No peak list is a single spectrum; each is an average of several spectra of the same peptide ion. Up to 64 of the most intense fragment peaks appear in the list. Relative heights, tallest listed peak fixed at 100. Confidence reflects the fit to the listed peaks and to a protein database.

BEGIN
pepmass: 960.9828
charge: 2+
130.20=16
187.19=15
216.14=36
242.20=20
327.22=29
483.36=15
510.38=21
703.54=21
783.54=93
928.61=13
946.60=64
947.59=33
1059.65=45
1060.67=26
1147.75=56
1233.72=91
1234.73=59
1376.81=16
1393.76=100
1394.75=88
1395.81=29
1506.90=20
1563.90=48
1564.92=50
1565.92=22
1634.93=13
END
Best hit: AQSAGLC[Carbamidomethyl]SSIEDLDLTIK
Certainty: 0.90
Close rivals: none
Monoisotopic mass: 1919.9510 Da | Bonds covered: 7 of 17
Peak labels: y8 = 946.60; y9 = 1059.65; y11 = 1233.72; y12 = 1393.76; y13 = 1506.90; y14 = 1563.90; y15 = 1634.93; y1-NH3 = 130.20; y2-H2O = 242.20; y8-H2O = 928.61; y12-NH3 = 1376.81; b6-H2O = 510.38; y8 M+1 = 947.59; y9 M+1 = 1060.67; y11 M+1 = 1234.73; y12 M+1 = 1394.75; y14 M+1 = 1564.92

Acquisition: Source organism: Zea mays. Fragmentation used: HCD. Fragment m/z values are accurate only to about 0.5.